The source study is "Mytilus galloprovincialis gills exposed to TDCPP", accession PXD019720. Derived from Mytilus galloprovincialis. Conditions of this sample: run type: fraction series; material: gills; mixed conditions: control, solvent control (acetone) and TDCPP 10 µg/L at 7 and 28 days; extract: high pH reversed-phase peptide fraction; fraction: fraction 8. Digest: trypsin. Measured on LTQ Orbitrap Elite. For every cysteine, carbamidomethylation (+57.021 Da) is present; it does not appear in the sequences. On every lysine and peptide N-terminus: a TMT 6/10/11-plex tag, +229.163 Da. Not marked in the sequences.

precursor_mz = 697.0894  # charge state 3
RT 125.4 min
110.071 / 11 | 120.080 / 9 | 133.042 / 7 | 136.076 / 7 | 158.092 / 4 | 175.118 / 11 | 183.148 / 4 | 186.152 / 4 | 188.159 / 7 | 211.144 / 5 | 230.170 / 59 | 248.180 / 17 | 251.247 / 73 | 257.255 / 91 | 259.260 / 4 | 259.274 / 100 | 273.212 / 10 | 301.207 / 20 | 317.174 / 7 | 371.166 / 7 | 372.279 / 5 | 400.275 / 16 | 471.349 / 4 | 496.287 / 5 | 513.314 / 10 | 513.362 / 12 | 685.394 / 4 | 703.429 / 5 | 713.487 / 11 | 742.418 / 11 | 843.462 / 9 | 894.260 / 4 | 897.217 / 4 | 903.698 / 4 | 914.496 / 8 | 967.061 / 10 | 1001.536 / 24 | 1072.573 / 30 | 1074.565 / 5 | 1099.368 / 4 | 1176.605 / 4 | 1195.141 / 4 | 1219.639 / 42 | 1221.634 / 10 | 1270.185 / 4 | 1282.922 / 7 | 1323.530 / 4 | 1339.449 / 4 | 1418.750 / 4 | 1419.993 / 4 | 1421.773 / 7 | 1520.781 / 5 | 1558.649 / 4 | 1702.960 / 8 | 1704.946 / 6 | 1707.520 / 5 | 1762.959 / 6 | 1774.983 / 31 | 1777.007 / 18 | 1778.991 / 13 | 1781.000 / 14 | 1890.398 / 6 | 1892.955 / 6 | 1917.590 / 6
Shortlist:
1. AVLKFASATGATPIAGR (high)
Mods: only the fixed ones | Monoisotopic mass: 2088.2461 Da | Residues the ladder does not order: A11-T12, P13-G16
Peak identities: y1 +R 175.118, y5 513.314, y7 +AT 685.394, y8 +G 742.418, y9 +T 843.462, y10 +A 914.496, y11 +S 1001.536, y12 +A 1072.573, y13 +F 1219.639, b1 +A 301.207, b2 +V 400.275, b3 +L 513.362, y1-NH3 158.092, y5-NH3 496.287, a1 273.212, a2 372.279, imm F 120.080, whole tag 230.170